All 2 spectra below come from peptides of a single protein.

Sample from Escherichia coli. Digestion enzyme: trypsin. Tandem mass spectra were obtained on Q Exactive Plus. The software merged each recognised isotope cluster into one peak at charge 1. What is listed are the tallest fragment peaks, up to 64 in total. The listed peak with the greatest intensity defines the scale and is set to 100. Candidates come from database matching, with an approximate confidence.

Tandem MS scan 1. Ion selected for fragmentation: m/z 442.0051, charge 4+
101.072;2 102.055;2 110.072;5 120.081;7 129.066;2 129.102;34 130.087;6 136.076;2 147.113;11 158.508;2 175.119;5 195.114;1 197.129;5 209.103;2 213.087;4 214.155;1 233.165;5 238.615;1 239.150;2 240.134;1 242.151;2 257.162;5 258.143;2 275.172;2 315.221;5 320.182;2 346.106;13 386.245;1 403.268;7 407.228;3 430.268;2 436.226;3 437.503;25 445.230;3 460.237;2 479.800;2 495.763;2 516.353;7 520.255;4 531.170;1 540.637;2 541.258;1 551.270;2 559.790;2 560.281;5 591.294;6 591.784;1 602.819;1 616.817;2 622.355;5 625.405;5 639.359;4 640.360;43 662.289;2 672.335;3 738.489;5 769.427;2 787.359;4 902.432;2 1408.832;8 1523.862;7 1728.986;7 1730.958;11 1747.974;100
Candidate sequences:
#1 QLDHGQKVTELLKQK [firm]
Identified fragments: 147.113 y1, 275.172 y2, 403.268 y3, 516.353 y4, 315.221 y5++, 430.268 y7++, 479.800 y8++, 1408.832 y12, 1523.862 y13, 242.151 b2, 129.102 y1-H2O, 130.087 y1-NH3, 257.162 y2-H2O, 258.143 y2-NH3, 386.245 y3-NH3, 238.615 b4-H2O++, 662.289 b6-NH3, 445.230 b8-NH3++, 559.790 b10-H2O++, 560.281 b10-NH3++, 616.817 b11-NH3++, 101.072 a1, 214.155 a2, 437.503 prec-H2O++++, 102.055 imm E, 110.072 imm H

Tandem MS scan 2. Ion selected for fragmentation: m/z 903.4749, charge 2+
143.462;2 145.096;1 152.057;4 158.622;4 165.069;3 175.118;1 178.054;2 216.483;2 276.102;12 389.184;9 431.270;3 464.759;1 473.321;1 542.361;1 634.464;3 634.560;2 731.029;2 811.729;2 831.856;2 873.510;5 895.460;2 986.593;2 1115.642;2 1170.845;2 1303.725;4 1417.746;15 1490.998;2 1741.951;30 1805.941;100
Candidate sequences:
#1 M[+15.9949]QLNSTEISELIKQR [firm]
Identified fragments: 175.118 y1, 431.270 y3, 873.510 y7, 986.593 y8, 1115.642 y9, 1303.725 y11, 1417.746 y12, 276.102 b2, 389.184 b3, 1805.941 prec

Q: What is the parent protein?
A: ATP synthase subunit alpha (atpA, P0ABB2).

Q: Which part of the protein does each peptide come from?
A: MQLNSTEISELIKQR (1-15), QLDHGQKVTELLKQK (420-434).

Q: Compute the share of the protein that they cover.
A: 30 out of 513 residues (6%).